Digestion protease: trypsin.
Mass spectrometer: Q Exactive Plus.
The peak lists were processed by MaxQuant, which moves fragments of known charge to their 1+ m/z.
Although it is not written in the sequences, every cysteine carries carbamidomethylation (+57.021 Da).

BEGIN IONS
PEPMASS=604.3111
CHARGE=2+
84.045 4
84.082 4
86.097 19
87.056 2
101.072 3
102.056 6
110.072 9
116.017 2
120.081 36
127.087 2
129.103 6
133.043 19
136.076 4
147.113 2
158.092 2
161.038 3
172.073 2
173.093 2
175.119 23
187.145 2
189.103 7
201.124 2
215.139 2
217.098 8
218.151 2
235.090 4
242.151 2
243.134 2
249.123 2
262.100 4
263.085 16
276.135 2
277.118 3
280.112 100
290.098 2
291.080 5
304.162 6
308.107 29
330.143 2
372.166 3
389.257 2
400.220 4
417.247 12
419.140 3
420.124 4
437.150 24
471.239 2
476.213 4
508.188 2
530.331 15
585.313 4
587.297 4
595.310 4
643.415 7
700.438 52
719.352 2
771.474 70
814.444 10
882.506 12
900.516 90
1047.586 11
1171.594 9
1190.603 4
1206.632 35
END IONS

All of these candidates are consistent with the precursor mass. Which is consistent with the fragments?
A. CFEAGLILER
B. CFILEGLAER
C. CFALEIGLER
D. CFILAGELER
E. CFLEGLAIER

A, i.e. CFEAGLILER.

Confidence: very strong
Identified fragments: 175.119 -> y1 +R, 304.162 -> y2 +E, 417.247 -> y3 +L, 530.331 -> y4 +I, 643.415 -> y5 +L, 700.438 -> y6 +G, 771.474 -> y7 +A, 900.516 -> y8 +E, 1047.586 -> y9 +F, 308.107 -> b2 +CF, 437.150 -> b3 +E, 508.188 -> b4 +A, 158.092 -> y1-NH3, 400.220 -> y3-NH3, 882.506 -> y8-H2O, 290.098 -> b2-H2O, 419.140 -> b3-H2O, 133.043 -> a1, 280.112 -> a2, 595.310 -> parent-H2O(2+), 215.139 -> int. LE-CO, 242.151 -> int. AGL, 243.134 -> int. LE, 249.123 -> int. FE-CO, 277.118 -> int. FE, 84.045 -> E-H2O immonium, 86.097 -> L/I immonium, 102.056 -> E immonium, 120.081 -> F immonium